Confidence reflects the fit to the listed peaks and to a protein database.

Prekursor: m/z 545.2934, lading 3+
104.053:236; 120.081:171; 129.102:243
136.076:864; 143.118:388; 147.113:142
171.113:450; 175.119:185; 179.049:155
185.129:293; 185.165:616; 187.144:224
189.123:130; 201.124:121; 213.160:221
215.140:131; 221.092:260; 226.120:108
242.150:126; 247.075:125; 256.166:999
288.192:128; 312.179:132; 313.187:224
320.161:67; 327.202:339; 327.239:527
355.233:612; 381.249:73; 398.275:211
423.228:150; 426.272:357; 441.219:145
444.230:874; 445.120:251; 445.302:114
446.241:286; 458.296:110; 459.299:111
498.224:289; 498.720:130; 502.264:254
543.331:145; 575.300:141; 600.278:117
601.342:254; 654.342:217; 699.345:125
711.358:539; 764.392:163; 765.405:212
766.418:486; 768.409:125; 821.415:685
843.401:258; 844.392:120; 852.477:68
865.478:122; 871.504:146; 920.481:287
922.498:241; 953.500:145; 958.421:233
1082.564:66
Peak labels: y1 175.119, y2 312.179, y3 441.219, y7 852.477, y8 953.500, y9 1082.564, y11++ 654.342, y13++ 711.358, b2 213.160, b4 327.202, b8-H2O 764.392, b9-H2O 821.415, a2 185.165, int. QLL 355.233
First choice: VLGGPQETGQLLEHR
P(correct): 0.99
Molecular formula: C70H116N22O23; Backbone bonds with an ion: 8 of 14; Species: Homo sapiens; Neutral mass: 1632.858 Da; Termini: one end was not made by the enzyme; Residues the ladder does not order: V1-L2, P5-Q6, G9-L12

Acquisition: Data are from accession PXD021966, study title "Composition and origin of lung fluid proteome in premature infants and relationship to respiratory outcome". Sample species: Homo sapiens. Sample details: material: tracheal aspirate; clinical group: intubated premature infant with lung injury. Digestion enzyme: trypsin. Peptides were fragmented with HCD and the spectra were recorded on Q Exactive.